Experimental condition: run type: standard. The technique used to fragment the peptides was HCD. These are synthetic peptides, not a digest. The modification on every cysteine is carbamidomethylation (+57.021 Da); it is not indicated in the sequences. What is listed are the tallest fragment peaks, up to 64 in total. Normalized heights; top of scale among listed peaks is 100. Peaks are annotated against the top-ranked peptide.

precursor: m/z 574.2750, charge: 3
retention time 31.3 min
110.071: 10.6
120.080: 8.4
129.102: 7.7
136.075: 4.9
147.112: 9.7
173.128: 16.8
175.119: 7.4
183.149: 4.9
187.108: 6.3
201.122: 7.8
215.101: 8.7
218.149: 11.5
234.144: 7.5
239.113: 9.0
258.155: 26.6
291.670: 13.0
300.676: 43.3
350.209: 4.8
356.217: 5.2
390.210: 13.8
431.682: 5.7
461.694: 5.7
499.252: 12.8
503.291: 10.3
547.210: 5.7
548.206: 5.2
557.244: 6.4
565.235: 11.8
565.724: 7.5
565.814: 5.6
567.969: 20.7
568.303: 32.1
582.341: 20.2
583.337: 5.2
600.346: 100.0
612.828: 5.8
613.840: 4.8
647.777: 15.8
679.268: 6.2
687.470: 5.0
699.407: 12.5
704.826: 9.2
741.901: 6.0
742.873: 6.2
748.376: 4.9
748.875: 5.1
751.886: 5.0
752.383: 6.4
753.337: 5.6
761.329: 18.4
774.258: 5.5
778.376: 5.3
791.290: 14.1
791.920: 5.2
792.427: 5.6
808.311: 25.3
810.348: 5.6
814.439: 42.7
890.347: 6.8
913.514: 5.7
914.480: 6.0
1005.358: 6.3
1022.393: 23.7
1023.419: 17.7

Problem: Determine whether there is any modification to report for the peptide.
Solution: No, none.

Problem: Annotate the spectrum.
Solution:
- y1, 175.12
- y3, 390.21
- y4, 503.29
- y5, 600.35
- y5^2, 300.68
- y6, 699.41
- y6^2, 350.21
- y7, 814.44
- y8, 913.51
- b5, 565.24
- b6, 679.27
- b7, 808.31
- b9, 1022.39
- y2-H2O, 258.16
- y5-H2O, 582.34
- y5-H2O^2, 291.67
- y14-H2O^2, 778.38
- b5-H2O, 547.21
- b5-NH3, 548.21
- b7-NH3, 791.29
- b8-NH3, 890.35
- internal VD-CO, 187.11
- internal VD, 215.10
- immonium F, 120.08

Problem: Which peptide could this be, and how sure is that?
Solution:
* FNSDTNEVDVPLNTR	99%

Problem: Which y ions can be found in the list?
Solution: y1, y3, y4, y5, y6, y7 and y8.

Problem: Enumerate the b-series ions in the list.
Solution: b5, b6, b7 and b9.

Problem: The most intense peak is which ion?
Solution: The peak at m/z 600.346 is the ion y5, which here means the last 5 residues (PLNTR), charge 1+.